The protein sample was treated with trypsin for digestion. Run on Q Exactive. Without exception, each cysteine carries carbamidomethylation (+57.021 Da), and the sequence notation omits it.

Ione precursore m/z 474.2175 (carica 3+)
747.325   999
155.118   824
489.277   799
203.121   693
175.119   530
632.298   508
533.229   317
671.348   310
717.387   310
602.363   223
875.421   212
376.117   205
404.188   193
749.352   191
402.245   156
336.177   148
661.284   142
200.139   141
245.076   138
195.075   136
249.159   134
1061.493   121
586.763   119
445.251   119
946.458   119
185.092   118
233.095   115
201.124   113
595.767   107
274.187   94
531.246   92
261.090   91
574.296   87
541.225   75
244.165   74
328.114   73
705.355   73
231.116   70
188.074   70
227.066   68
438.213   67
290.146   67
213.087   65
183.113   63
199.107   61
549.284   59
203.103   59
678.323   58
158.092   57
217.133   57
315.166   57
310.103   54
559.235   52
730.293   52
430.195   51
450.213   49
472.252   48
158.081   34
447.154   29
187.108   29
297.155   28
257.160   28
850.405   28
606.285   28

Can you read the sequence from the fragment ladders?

Precursor m/z = 474.2175, charge = 3+, neutral mass = 1419.631 Da.

y series (read from the C-terminus; start 19.018, water plus a proton):
y1 175.119: +156.101 = R
y2 290.146: +115.027 = D
y3 404.188: +114.042 = N
y4 533.229: +129.041 = E
y5 632.298: +99.069 = V
y6 747.325: +115.027 = a gap consistent with D
y7 875.421: +128.096 = K
y8 946.458: +71.037 = A
y9 1061.493: +115.035 = D
MH+ minus the last y ion: 359.14 = a gap, left open

Reading, N- to C-terminus: <359.14>DAK<115.027>VENDR (unresolved stretches are given as masses).

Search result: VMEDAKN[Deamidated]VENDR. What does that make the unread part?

- VME: calculated 359.151, observed 359.14
- N[Deamidated]: calculated 115.027, observed 115.027
Its calculated mass is 1419.630 Da, and the precursor gives 1419.631.

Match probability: 99%
Assigned peaks: y1-NH3 158.09, y1 175.12, internal AK 200.14, a2 203.12, internal ED-H2O 227.07, b2 231.12, internal ME-CO 233.10, internal ED 245.08, internal ME 261.09, y2 290.15, internal DAK 315.17, internal MED 376.12, y3 404.19, internal DAKN[Deamidated] 430.20, y7^2+ 438.21, internal MEDA 447.15, y9^2+ 531.25, y4 533.23, y10-H2O^2+ 586.76, y10^2+ 595.77, y5 632.30, y11^2+ 661.28, y6-NH3 730.29, y6 747.33, y7 875.42, y8 946.46, y9 1061.49